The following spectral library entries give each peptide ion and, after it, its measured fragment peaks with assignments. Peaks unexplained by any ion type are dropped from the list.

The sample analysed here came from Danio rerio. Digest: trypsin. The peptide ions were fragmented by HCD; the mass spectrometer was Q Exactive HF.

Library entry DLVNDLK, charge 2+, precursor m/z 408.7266
147.113(10%) "y1"
201.123(100%) "a2"
229.118(13%) "b2"
260.196(17%) "y2"
489.266(26%) "y4"
588.334(67%) "y5"
Conf.: very likely, 90%

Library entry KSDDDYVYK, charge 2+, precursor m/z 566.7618
147.113(50%) "y1"
310.176(77%) "y2"
544.184(17%) "b5-NH3"
561.216(21%) "b5"
724.275(17%) "b6"
823.348(27%) "b7"
917.390(23%) "y7"
1004.419(100%) "y8"
Conf.: near certain, 99%

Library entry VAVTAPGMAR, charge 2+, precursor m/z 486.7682
143.118(28%) "a2"
171.113(61%) "b2"
173.129(4%) "int VT-CO"
175.119(11%) "y1"
183.113(12%) "int VT-H2O"
201.124(36%) "int VT"
254.149(19%) "int AVT-H2O"
266.140(16%) "y5 2+"
270.182(8%) "b3"
272.162(10%) "int AVT"
301.658(5%) "y6 2+"
343.197(11%) "int AVTA"
371.231(6%) "b4"
424.254(4%) "b5-H2O"
434.219(4%) "y4"
514.244(8%) "y5-NH3"
531.271(100%) "y5"
602.309(43%) "y6"
703.355(99%) "y7"
784.425(4%) "y8-H2O"
802.424(46%) "y8"
873.463(19%) "y9"
Conf.: near certain, 99%